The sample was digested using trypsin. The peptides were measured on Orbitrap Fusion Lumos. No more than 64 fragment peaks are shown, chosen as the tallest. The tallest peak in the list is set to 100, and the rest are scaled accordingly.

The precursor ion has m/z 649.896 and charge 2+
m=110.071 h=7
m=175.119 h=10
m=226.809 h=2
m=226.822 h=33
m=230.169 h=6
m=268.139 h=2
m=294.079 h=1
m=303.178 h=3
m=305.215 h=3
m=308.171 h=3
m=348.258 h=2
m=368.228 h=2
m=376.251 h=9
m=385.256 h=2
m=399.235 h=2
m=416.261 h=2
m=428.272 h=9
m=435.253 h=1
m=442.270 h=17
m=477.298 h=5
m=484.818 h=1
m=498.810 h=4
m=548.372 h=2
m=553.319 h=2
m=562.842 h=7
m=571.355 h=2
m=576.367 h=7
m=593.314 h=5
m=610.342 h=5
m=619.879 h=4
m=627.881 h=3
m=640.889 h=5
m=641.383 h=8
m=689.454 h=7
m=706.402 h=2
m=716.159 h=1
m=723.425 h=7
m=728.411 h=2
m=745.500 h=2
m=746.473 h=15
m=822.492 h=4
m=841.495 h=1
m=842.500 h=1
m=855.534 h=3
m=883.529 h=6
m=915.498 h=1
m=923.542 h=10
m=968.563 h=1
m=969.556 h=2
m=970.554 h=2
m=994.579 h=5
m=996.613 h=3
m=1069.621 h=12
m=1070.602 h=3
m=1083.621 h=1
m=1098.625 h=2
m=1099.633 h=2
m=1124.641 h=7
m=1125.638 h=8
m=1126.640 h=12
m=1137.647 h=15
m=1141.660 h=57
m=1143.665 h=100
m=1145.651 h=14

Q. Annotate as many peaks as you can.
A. 175.119 -> y1; 303.178 -> y2; 416.261 -> y3; 553.319 -> y4; 610.342 -> y5; 723.425 -> y6; 822.492 -> y7; 923.542 -> y8; 376.251 -> b1; 477.298 -> b2; 576.367 -> b3; 689.454 -> b4; 746.473 -> b5; 883.529 -> b6; 442.270 -> b6++; 996.613 -> b7; 498.810 -> b7++; 562.842 -> b8++; 399.235 -> y3-NH3; 593.314 -> y5-NH3; 706.402 -> y6-NH3; 348.258 -> a1; 548.372 -> a3; 855.534 -> a6; 640.889 -> parent-H2O++; 641.383 -> parent-NH3++; 308.171 -> internal LGH; 110.071 -> Imm-H; 305.215 -> intact tag

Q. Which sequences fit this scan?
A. [TMTpro]-ATVLGHIQR (confidence 99%)

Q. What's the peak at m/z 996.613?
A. The signal at m/z 996.613 is annotated b7: the first 7 residues (ATVLGHI), charge 1+.

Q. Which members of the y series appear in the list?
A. y1, y2, y3, y4, y5, y6, y7 and y8.